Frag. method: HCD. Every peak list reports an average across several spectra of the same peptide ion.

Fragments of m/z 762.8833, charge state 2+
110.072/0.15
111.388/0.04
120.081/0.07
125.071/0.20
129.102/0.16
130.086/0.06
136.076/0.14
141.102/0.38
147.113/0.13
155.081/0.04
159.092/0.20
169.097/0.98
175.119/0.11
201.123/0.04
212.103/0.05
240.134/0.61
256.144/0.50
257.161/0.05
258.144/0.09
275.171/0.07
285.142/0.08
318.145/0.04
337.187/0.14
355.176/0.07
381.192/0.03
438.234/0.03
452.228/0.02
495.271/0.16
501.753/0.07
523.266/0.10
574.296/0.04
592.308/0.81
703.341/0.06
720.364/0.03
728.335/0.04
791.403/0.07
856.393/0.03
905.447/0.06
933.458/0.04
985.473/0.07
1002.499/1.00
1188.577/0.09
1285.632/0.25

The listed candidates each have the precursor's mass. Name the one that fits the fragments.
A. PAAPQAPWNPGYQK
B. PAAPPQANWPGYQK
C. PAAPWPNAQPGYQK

C, peptide PAAPWPNAQPGYQK. For the b and y ions, the match counts are 11 for A, 11 for B and 16 for C.

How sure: very high, 99%
Fragment matches:
129.102,y1-H2O+
130.086,y1-NH3+
136.076,imm(Y)
141.102,a2+
147.113,y1+
155.081,int PG
159.092,imm(W)
169.097,b2+
212.103,int PN
240.134,b3+
257.161,y2-H2O+
258.144,y2-NH3+
275.171,y2+
318.145,int PGY
337.187,b4+
355.176,int APW
381.192,int PWP
438.234,y3+
452.228,int APWP
495.271,a5+
501.753,y9++
523.266,b5+
592.308,y5+
703.341,y6-NH3+
720.364,y6+
791.403,y7+
905.447,y8+
933.458,b9+
985.473,y9-NH3+
1002.499,y9+
1188.577,y10+
1285.632,y11+